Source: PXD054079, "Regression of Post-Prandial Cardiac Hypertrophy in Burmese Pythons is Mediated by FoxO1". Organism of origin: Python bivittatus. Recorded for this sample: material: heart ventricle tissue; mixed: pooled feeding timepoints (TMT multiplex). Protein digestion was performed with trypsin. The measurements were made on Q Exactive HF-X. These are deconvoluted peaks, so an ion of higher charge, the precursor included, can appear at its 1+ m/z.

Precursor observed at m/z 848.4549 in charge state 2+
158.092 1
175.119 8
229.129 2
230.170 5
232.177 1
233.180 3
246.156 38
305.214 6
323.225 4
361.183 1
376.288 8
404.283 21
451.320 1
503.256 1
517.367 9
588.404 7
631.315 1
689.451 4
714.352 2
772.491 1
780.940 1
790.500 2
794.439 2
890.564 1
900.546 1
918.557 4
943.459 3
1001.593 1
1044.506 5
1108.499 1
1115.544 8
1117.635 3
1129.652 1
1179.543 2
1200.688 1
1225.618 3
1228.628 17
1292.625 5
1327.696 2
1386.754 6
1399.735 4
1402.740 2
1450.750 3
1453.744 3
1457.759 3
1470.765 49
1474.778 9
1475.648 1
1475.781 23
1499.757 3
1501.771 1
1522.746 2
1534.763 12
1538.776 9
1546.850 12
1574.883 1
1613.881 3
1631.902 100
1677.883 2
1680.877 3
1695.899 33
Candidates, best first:
* [TMTpro]-VLATTQM[Oxidation]QAADAR - very strong
Formula: C64[13C]7H123N19[15N]2O24S; Monoisotopic mass: 1694.8946 Da; Mass error: +0.4 ppm; Source protein: Aminopeptidase N (ANPEP, A0A9F3W2L3); Location: 243-255; Species: Python bivittatus; Measured neutral mass: 1694.895 Da
Fragment assignments: 175.119 = y1, 246.156 = y2, 361.183 = y3, 503.256 = y5, 631.315 = y6, 1108.499 = y10, 1179.543 = y11, 1292.625 = y12, 404.283 = b1, 517.367 = b2, 588.404 = b3, 689.451 = b4, 790.500 = b5, 918.557 = b6, 1450.750 = b11, 158.092 = y1-17, 229.129 = y2-17, 714.352 = y7-64, 943.459 = y9-64, 1044.506 = y10-64, 1115.544 = y11-64, 1228.628 = y12-64, 772.491 = b5-18, 900.546 = b6-18, 1001.593 = b7-64, 1129.652 = b8-64, 1200.688 = b9-64, 1386.754 = b11-64, 376.288 = a1, 890.564 = a6, 1695.899 = prec, 305.214 = tag ion